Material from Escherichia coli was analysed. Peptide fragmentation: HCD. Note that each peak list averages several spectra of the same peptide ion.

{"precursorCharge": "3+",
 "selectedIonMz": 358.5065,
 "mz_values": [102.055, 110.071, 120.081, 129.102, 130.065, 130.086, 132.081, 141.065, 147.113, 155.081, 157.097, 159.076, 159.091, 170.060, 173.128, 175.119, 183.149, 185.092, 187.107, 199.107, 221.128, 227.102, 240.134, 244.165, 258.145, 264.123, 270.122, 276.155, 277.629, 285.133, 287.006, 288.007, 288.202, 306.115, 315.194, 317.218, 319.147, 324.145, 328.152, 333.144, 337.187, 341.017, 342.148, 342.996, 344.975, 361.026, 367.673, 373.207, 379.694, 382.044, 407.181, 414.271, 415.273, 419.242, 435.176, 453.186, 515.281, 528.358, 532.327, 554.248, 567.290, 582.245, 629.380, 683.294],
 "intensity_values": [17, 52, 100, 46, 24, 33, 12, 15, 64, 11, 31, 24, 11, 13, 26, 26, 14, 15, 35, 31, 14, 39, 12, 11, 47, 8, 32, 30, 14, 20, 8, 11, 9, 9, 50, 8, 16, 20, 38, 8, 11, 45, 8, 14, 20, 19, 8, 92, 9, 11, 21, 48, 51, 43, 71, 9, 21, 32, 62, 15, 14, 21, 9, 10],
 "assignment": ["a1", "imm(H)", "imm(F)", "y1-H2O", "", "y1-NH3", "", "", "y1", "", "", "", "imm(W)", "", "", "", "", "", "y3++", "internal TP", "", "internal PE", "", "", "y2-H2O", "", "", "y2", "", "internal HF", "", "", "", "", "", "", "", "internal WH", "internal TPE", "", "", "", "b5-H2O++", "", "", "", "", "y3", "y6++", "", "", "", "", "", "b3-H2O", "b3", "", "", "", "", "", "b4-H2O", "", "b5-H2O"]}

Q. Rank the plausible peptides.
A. EWHFTPEK
Confidence in the match: 0.99

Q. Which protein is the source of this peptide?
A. Probable hypoxanthine oxidase XdhD (xdhD, Q46814), residues 941 to 948.

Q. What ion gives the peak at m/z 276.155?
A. The identity of the m/z 276.155 peak is y2: the last 2 residues (EK), charge 1+.

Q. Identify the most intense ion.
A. At m/z 120.081: imm(F), corresponding to the immonium ion of phenylalanine.

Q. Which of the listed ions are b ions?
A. b3.